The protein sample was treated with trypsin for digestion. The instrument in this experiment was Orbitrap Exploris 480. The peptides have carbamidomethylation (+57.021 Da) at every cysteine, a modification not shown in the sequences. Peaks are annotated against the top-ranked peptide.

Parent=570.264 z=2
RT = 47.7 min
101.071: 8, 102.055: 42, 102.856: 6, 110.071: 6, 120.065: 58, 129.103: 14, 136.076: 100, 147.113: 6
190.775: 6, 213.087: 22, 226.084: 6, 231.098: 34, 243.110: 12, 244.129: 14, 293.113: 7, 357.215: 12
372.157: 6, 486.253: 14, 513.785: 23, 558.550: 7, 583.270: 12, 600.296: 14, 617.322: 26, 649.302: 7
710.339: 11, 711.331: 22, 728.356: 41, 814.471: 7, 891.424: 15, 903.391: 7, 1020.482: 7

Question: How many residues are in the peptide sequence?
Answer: The peptide is 9 residues long.

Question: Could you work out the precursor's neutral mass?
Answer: The expression (m/z − 1.00728) × 2 evaluates to 1138.513 Da.

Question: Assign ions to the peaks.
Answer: 120.065: y1 +T; 244.129: b2 +KD; 357.215: b3 +I; 486.253: b4 +E; 600.296: b5 +N; 728.356: b6 +Q; 891.424: b7 +Y; 1020.482: b8 +E; 102.055: y1-H2O; 231.098: y2-H2O; 583.270: b5-NH3; 710.339: b6-H2O; 711.331: b6-NH3; 243.110: NQ internal; 293.113: YE internal; 101.071: imm(Q); 136.076: imm(Y)

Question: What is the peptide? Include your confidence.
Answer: KDIENQYET
Estimated confidence: very high, 99%

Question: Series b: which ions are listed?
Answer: b2, b3, b4, b5, b6, b7 and b8.

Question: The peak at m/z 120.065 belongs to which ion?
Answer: Ion y1 is the peak at m/z 120.065: the last residue (T), charge 1+.

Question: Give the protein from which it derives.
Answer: Keratin, type I cytoskeletal 9 (KRT9, P35527, Homo sapiens), residues 339 to 347.

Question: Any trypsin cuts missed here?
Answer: 1 missed: after K1.